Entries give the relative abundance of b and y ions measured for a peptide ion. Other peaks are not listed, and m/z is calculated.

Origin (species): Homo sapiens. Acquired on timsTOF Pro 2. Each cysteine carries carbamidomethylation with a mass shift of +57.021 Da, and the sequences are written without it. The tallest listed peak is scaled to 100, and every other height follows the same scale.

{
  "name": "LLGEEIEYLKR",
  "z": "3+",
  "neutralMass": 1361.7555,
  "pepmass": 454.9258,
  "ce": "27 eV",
  "moz": [411.248, 416.298, 568.801, 579.361, 625.343, 708.404, 821.488, 950.531, 1079.573, 1136.595],
  "intensity": [34, 37, 80, 100, 48, 67, 36, 33, 19, 10],
  "ion": ["y6++", "y3+", "y9++", "y4+", "y10++", "y5+", "y6+", "y7+", "y8+", "y9+"]
}

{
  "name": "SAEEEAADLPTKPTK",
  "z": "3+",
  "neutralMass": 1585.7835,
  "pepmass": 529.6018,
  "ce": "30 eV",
  "moz": [248.160, 288.119, 336.208, 345.213, 392.750, 417.162, 450.263, 473.308, 485.782, 521.301, 546.204, 574.356, 585.822, 617.241, 650.343, 670.322, 671.409, 688.278, 714.865, 750.383, 784.493, 803.305, 899.520, 970.557, 1041.594, 1170.636, 1299.679],
  "intensity": [2, 16, 22, 19, 12, 5, 9, 8, 4, 59, 17, 19, 25, 10, 29, 11, 100, 6, 29, 9, 33, 8, 22, 20, 11, 4, 5],
  "ion": ["y2+", "b3+", "y6++", "y3+", "y7++", "b4+", "y8++", "y4+", "y9++", "y10++", "b5+", "y5+", "y11++", "b6+", "y12++", "b13++", "y6+", "b7+", "y13++", "y14++", "y7+", "b8+", "y8+", "y9+", "y10+", "y11+", "y12+"]
}

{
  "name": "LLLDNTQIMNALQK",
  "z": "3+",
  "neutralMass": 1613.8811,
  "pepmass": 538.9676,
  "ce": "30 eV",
  "moz": [455.286, 459.293, 569.329, 573.336, 704.376, 817.460, 911.520, 1046.566],
  "intensity": [65, 100, 49, 55, 62, 46, 61, 15],
  "ion": ["b4+", "y4+", "b5+", "y5+", "y6+", "y7+", "b8+", "y9+"]
}

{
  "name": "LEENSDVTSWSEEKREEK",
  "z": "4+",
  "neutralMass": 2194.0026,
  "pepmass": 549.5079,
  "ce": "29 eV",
  "moz": [276.155, 372.177, 486.219, 561.299, 610.799, 654.315, 688.278, 704.839, 754.373, 811.886, 818.437, 855.402, 888.395, 912.424, 1220.591],
  "intensity": [48, 60, 33, 31, 74, 26, 30, 100, 67, 55, 41, 46, 37, 65, 24],
  "ion": ["y2+", "b3+", "b4+", "y4+", "y9++", "y10++", "b6+", "y11++", "y12++", "y13++", "y6+", "y14++", "b8+", "y15++", "y9+"]
}

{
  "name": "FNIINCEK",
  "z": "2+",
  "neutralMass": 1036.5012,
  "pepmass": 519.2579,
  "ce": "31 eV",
  "moz": [262.119, 276.155, 375.203, 436.186, 550.229, 663.313, 776.397, 890.440, 891.403],
  "intensity": [28, 23, 14, 19, 85, 100, 51, 37, 15],
  "ion": ["b2+", "y2+", "b3+", "y3+", "y4+", "y5+", "y6+", "y7+", "b7+"]
}

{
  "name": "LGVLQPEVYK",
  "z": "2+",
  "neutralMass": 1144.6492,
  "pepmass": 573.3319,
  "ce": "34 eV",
  "moz": [270.181, 310.176, 383.265, 409.245, 511.324, 538.287, 608.377, 635.340, 763.398, 876.483, 975.551, 999.551, 1032.572],
  "intensity": [38, 31, 18, 18, 18, 17, 11, 100, 33, 90, 12, 10, 25],
  "ion": ["b3+", "y2+", "b4+", "y3+", "b5+", "y4+", "b6+", "y5+", "y6+", "y7+", "y8+", "b9+", "y9+"]
}

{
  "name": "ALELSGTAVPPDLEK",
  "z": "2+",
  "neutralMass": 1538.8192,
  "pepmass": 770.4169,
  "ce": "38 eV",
  "moz": [276.155, 314.171, 427.255, 514.287, 698.372, 743.393, 797.440, 842.462, 868.477, 969.525, 1026.547, 1113.579],
  "intensity": [33, 57, 21, 54, 43, 58, 73, 54, 100, 47, 54, 28],
  "ion": ["y2+", "b3+", "b4+", "b5+", "y6+", "b8+", "y7+", "b9+", "y8+", "y9+", "y10+", "y11+"]
}

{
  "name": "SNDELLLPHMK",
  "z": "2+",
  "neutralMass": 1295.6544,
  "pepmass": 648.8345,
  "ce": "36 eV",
  "moz": [278.153, 317.109, 415.212, 446.152, 512.265, 559.236, 625.349, 672.320, 738.433, 785.404, 851.517, 980.560, 1019.516, 1095.587, 1150.556],
  "intensity": [31, 22, 29, 21, 71, 45, 100, 10, 39, 24, 37, 25, 15, 20, 10],
  "ion": ["y2+", "b3+", "y3+", "b4+", "y4+", "b5+", "y5+", "b6+", "y6+", "b7+", "y7+", "y8+", "b9+", "y9+", "b10+"]
}

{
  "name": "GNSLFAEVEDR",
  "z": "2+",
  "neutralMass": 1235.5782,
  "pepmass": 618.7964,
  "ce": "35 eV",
  "moz": [259.104, 372.188, 518.257, 519.256, 590.293, 647.299, 718.337, 719.336, 865.405, 947.447, 978.489, 1065.521],
  "intensity": [39, 20, 30, 46, 11, 74, 100, 34, 62, 21, 29, 18],
  "ion": ["b3+", "b4+", "y4+", "b5+", "b6+", "y5+", "y6+", "b7+", "y7+", "b9+", "y8+", "y9+"]
}

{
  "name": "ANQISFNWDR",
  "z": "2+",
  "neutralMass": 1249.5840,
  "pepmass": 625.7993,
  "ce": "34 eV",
  "moz": [314.146, 476.225, 590.268, 737.337, 824.369, 937.453, 1065.511],
  "intensity": [100, 90, 35, 51, 45, 41, 37],
  "ion": ["b3+", "y3+", "y4+", "y5+", "y6+", "y7+", "y8+"]
}

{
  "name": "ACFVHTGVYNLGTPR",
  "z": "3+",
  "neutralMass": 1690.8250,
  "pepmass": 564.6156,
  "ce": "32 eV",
  "moz": [373.219, 430.241, 543.325, 615.271, 657.352, 657.368, 716.318, 773.340, 820.431, 872.408, 919.500, 976.521, 1077.569, 1149.515],
  "intensity": [83, 100, 45, 56, 75, 55, 58, 72, 20, 27, 39, 35, 61, 32],
  "ion": ["y3+", "y4+", "y5+", "b5+", "y12++", "y6+", "b6+", "b7+", "y7+", "b8+", "y8+", "y9+", "y10+", "b10+"]
}

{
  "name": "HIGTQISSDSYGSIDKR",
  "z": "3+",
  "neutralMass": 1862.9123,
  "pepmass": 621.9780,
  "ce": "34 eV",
  "moz": [251.150, 303.214, 338.193, 369.201, 409.219, 418.241, 463.241, 531.325, 537.278, 595.278, 607.786, 618.357, 623.789, 650.362, 664.328, 667.305, 675.378, 728.357, 737.394, 778.881, 781.360, 807.392, 824.426, 838.442, 863.934, 925.474, 939.453, 1026.485, 1040.501, 1127.533, 1189.548, 1214.565, 1246.570, 1327.649],
  "intensity": [31, 39, 34, 23, 21, 38, 9, 22, 34, 19, 32, 23, 33, 27, 4, 19, 100, 14, 29, 20, 25, 26, 11, 42, 21, 19, 16, 20, 15, 35, 5, 11, 6, 19],
  "ion": ["b2+", "y2+", "y6++", "b7++", "b4+", "y3+", "y8++", "y4+", "b5+", "b11++", "y11++", "y5+", "b12++", "b6+", "y12++", "b13++", "y6+", "y13++", "b7+", "y14++", "b15++", "y15++", "b8+", "y7+", "y16++", "y8+", "b9+", "b10+", "y9+", "y10+", "b11+", "y11+", "b12+", "y12+"]
}